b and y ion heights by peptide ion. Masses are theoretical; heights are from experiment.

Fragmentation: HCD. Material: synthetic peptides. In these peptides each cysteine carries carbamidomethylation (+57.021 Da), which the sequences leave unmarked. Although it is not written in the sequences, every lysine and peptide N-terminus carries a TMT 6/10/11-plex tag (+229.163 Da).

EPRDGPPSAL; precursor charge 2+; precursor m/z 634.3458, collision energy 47
132.102	170	y1
203.139	80	y2
290.171	20	y3
359.213	999	b1
387.224	160	y4
392.711	150	b5++
441.238	210	b6++
456.266	80	b2
484.277	330	y5
489.764	90	b7++
533.280	60	b8++
541.298	30	y6
568.799	20	b9++
612.367	50	b3
727.394	60	b4
784.415	40	b5
812.426	10	y8
909.479	400	y9

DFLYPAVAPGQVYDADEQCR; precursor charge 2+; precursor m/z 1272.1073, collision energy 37
175.119	50	y1
335.150	30	y2
345.197	430	b1
463.208	110	y3
492.266	699	b2
592.251	390	y4
605.350	999	b3
707.278	40	y5
719.307	10	y12++
768.413	629	b4
778.315	400	y6
865.466	50	b5
893.342	40	y7
936.503	160	b6
1035.571	80	b7
1056.405	30	y8
1106.608	60	b8
1155.474	30	y9
1340.554	40	y11
1437.606	110	y12
1508.643	50	y13
1775.802	60	y16

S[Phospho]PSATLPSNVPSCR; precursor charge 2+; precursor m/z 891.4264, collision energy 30
175.119	100	y1
335.150	20	y2
397.169	999	b1
422.182	40	y3
458.719	20	y8++
519.234	370	y4
618.303	50	y5
652.290	30	b4
732.346	20	y6
753.338	20	b5
819.378	30	y7
866.422	90	b6
916.431	579	y8
1029.515	130	y9
1130.562	150	y10
1164.550	40	b9
1201.599	110	y11
1263.618	90	b10
1288.631	40	y12
1385.684	899	y13

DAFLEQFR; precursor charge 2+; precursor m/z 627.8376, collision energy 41
175.119	639	y1
322.187	120	y2
345.197	470	b1
416.234	490	b2
450.246	310	y3
563.303	999	b3
579.289	80	y4
676.387	529	b4
692.373	90	y5
805.429	420	b5
839.441	90	y6
910.478	509	y7
933.488	100	b6